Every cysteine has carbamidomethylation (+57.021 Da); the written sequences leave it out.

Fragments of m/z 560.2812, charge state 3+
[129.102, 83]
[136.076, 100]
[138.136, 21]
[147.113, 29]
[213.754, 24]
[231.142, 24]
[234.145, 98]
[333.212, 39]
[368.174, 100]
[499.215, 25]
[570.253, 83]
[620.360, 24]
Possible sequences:
* MVHMAPYTQSSIVSK: confident
Modifications: none; Chemical formula: C73H119N19O22S2; Monoisotopic mass: 1677.8218 Da; Mass error: -0.0 ppm; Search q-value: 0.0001; Measured neutral mass: 1677.822 Da; Order taken from the database: M1-H3, P6-Q9, S10-I12
Assigned peaks:
ion	m/z
Y immonium	136.076
b3	368.174
y2	234.145
y1-H2O	129.102
b5	570.253
y3	333.212
y1	147.113
b4	499.215
y6	620.360

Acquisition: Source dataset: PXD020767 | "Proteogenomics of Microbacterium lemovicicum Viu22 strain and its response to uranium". Taxon: Microbacterium sp. LEw-1055. Digested with trypsin. Acquisition instrument: Q Exactive HF.